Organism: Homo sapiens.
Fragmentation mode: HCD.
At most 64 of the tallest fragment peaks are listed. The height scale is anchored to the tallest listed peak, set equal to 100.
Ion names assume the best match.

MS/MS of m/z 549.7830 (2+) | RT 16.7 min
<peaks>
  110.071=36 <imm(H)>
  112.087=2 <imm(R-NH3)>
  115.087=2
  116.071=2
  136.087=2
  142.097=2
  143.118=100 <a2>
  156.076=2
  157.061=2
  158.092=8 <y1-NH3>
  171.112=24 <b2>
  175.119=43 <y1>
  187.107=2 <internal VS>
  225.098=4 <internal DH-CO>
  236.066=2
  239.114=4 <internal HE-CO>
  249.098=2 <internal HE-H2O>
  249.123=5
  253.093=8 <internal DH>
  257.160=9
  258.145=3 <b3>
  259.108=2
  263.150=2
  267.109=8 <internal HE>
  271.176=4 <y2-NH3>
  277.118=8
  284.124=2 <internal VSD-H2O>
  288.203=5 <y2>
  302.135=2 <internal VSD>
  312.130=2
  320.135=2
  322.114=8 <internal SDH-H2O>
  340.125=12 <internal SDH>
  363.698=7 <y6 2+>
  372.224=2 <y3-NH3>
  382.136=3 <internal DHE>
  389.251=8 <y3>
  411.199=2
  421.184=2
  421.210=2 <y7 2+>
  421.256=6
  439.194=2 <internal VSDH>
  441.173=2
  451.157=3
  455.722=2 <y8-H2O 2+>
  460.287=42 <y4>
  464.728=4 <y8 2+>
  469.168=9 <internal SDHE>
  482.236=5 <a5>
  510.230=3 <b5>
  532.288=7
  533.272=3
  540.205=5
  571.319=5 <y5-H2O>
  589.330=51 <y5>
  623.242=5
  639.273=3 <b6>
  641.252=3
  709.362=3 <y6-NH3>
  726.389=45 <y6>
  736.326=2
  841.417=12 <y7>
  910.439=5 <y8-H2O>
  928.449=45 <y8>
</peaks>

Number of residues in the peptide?
10 residues long.

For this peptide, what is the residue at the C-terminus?
R (arginine).

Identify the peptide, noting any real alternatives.
AVSDHEATLR
Assignment confidence: firm, 99%

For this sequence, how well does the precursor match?
Theoretical m/z 549.7805; mass error +4.5 ppm.

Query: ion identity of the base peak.
The signal at m/z 143.118 corresponds to a2, namely the first 2 residues (AV), charge 1+, minus CO.